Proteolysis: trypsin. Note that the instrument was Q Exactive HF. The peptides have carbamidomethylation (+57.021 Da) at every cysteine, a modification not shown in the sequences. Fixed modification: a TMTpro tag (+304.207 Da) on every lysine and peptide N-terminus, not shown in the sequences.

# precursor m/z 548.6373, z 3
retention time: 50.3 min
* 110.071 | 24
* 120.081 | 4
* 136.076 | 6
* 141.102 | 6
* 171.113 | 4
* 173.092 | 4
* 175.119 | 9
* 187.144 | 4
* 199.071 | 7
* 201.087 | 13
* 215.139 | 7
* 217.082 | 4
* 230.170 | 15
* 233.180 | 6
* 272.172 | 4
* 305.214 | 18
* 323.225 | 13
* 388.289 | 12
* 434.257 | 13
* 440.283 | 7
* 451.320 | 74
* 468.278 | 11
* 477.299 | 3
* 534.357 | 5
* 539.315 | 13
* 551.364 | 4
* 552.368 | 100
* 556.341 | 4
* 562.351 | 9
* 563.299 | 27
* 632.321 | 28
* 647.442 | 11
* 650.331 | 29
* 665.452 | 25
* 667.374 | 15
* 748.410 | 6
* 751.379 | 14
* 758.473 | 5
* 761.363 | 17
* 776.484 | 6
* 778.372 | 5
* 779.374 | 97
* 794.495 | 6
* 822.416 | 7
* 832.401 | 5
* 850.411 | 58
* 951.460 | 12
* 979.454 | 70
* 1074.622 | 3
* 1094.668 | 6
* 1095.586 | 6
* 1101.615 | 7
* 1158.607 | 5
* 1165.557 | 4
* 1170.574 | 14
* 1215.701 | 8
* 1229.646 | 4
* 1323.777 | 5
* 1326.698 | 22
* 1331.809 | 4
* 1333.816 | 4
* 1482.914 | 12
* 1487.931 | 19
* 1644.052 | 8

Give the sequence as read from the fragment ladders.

Given a precursor m/z of 548.6373 and a charge of 3+, the neutral mass equals 1642.890 Da.

y series | from C-terminus | start H2O + H+ (19.018):
y1 451.320: +432.302 = K(+304.21)
y2 552.368: +101.048 = T
y3 665.452: +113.084 = L/I
y4 794.495: +129.043 = E
What remains between the final y ion and the whole peptide (MH+)? 849.40 = a gap, not read here

b series (read from the N-terminus; start 1.007, a proton):
b1 434.257: +433.250 = E with the terminal +304.21
b2 563.299: +129.042 = E
b3 650.331: +87.032 = S
b4 779.374: +129.043 = E
b5 850.411: +71.037 = A
b6 979.454: +129.043 = E
Gap from the last b ion to MH+ - H2O: 646.43 = a gap, not read here

The spectrum matches EESEAELTK, whose calculated mass is 1642.891 Da. The masses do not tell L from I, so that choice is not read from the ladders.

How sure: 0.99
Explained peaks: 173.092 int(EA-CO), 187.144 int(LT-CO), 199.071 int(ES-H2O), 201.087 int(EA), 215.139 int(LT), 217.082 int(ES), 305.214 whole tag, 434.257 b1, 451.320 y1, 534.357 y2-H2O, 552.368 y2, 563.299 b2, 632.321 b3-H2O, 647.442 y3-H2O, 650.331 b3, 665.452 y3, 751.379 a4, 761.363 b4-H2O, 776.484 y4-H2O, 779.374 b4, 794.495 y4, 822.416 a5, 832.401 b5-H2O, 850.411 b5, 951.460 a6, 979.454 b6